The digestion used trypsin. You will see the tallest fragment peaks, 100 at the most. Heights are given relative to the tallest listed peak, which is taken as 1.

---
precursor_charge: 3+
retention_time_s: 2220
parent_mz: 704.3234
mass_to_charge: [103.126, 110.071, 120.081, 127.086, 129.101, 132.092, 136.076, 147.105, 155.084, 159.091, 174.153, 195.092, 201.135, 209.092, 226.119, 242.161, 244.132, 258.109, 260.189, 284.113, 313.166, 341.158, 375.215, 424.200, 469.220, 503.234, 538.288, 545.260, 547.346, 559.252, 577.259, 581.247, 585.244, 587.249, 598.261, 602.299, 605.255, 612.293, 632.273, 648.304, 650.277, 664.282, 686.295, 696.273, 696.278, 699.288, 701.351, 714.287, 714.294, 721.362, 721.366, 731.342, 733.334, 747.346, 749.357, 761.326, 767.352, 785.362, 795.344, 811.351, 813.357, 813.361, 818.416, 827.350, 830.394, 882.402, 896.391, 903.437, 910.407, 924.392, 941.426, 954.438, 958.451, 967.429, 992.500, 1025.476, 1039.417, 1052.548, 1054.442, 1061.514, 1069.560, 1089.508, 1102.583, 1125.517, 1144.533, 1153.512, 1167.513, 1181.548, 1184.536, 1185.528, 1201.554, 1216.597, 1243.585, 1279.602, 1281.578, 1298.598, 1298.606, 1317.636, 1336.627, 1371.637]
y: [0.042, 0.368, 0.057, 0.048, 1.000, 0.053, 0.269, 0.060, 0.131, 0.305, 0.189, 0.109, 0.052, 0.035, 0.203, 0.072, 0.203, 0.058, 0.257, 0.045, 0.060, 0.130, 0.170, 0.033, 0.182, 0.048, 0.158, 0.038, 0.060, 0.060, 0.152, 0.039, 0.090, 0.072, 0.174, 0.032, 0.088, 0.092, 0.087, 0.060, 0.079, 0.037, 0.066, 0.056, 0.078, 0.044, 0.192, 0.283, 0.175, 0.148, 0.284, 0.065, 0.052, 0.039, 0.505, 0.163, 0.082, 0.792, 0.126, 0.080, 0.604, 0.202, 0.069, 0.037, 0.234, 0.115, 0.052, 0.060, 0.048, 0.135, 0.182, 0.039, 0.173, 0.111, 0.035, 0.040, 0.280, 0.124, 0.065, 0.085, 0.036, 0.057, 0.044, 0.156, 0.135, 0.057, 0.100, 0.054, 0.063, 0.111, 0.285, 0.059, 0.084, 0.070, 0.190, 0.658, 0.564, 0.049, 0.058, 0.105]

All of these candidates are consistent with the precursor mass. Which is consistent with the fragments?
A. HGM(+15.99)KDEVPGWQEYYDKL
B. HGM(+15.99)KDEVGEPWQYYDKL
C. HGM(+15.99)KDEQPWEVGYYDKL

A, that is, HGM(+15.99)KDEVPGWQEYYDKL. Number of matched b and y ions: 15 for A, 6 for B and 4 for C.

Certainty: high
Peak identities: 110.071 imm H, 136.076 imm Y, 159.091 imm W, 469.220 internal PGWQ, 538.288 y4, 577.259 b10++, 585.244 b5, 598.261 internal PGWQE, 686.295 a6, 696.278 b6-H2O, 701.351 y5, 714.287 b6, 749.357 b7-CH4SO, 761.326 internal PGWQEY, 785.362 a7, 795.344 b7-H2O, 813.357 b7, 813.361 y6-NH3, 830.394 y6, 903.437 b9-CH4SO, 910.407 b8, 941.426 y7-NH3, 958.451 y7, 967.429 b9, 1089.508 b10-CH4SO, 1125.517 a10, 1144.533 y8, 1153.512 b10, 1184.536 y9-NH3, 1201.554 y9, 1281.578 b11, 1298.606 y10